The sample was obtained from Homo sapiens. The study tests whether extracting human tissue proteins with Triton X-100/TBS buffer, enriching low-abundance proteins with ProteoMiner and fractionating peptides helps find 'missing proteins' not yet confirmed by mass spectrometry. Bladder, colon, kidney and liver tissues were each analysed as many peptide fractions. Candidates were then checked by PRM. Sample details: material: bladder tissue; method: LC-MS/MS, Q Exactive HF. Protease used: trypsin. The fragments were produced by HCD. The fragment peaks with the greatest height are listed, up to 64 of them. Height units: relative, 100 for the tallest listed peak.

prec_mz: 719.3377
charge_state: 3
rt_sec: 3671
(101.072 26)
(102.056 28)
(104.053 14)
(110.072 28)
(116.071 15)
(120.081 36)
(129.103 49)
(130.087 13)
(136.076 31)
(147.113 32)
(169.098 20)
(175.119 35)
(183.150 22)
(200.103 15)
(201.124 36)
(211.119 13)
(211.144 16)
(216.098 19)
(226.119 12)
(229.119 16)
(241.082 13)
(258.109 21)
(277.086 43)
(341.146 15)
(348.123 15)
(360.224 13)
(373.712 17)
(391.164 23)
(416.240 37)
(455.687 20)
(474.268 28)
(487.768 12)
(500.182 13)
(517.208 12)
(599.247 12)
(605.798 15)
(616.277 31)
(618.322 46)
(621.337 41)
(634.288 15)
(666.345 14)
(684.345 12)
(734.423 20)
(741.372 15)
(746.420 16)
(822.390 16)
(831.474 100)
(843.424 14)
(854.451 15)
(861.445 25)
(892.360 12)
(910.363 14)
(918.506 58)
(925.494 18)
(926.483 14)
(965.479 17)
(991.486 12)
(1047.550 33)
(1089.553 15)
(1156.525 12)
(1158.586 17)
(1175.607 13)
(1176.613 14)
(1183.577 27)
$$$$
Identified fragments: 831.474 -> y7, 918.506 -> y8, 129.103 -> y1-H2O, 277.086 -> internal M[Oxidation]E, 621.337 -> y5, 416.240 -> y7 2+, 201.124 -> internal TV, 120.081 -> imm(F), 1047.550 -> y9, 147.113 -> y1, 616.277 -> b6-H2O, 102.056 -> imm(E), 474.268 -> y4, 101.072 -> a1, 183.150 -> internal PL-CO, 258.109 -> internal QE, 734.423 -> y6, 216.098 -> b2, 1158.586 -> y10-NH3, 211.144 -> internal PL, 200.103 -> internal AQ, 348.123 -> internal M[Oxidation]EA, 634.288 -> b6, 104.053 -> imm(M), 1176.613 -> y10 iso1, 910.363 -> b8, 1175.607 -> y10, 130.087 -> y1-NH3, 360.224 -> y3, 892.360 -> b8-H2O, 517.208 -> b5-H2O
Ranking: {"QSSMTVM[Oxidation]EAQESPLFNNVK": "very high, 99%"}
Monoisotopic mass: 2154.9926 Da; Explained intensity: 58%; Protein match: Vacuolar protein-sorting-associated protein 25 (VPS25, Q9BRG1); Position in protein: 46-64; Organism: Homo sapiens; Measured neutral mass: 2154.991 Da; Order taken from the database: Q1-S2, S3-V6, M7-E8, N17-V18